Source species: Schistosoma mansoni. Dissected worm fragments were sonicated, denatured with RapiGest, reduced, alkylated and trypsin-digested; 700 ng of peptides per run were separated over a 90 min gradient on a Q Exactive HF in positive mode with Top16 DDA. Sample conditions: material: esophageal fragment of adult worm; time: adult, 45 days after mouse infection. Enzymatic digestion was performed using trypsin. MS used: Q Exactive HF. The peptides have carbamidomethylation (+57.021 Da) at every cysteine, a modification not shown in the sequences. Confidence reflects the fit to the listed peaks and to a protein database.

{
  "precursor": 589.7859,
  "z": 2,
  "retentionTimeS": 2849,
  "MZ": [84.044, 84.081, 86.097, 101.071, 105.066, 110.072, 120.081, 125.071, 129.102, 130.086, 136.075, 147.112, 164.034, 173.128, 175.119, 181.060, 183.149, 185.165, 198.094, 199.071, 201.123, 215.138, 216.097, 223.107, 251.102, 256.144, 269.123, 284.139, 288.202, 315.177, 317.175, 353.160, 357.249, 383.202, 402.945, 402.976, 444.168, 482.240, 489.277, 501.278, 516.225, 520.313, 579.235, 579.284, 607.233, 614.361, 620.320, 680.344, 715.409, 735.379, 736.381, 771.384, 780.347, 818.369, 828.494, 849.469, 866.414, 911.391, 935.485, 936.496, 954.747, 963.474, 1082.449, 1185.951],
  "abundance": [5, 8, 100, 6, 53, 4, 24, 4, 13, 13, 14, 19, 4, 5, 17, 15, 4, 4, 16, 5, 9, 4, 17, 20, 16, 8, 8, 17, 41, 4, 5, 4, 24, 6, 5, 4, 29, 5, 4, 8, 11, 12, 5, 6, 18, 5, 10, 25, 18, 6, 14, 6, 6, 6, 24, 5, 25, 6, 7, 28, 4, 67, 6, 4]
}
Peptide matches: {"SQPWCYPIK": 0.99}
Precursor error: -1.5 ppm
Bonds covered: 6 of 8
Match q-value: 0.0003
Species: Schistosoma mansoni
Observed mass: 1177.557 Da
Assignments: {"84.044": "Imm-Q-NH3", "84.081": "Imm-K-NH3", "86.097": "Imm-L/I", "101.071": "Imm-Q", "129.102": "y1-H2O", "130.086": "y1-NH3", "136.075": "Imm-Y", "147.112": "y1", "199.071": "b2-NH3", "216.097": "b2", "357.249": "y3", "444.168": "internal-PWC", "482.240": "y7^2", "520.313": "y4", "607.233": "internal-PWCY", "680.344": "y5", "866.414": "y6", "963.474": "y7"}
Likely interfering peptide: SYVLTITPQR, charge 2, m/z 589.33; its peaks: y1 175.119, b2 251.102, y4 501.278, y5 614.361, y6 715.409, y7 828.494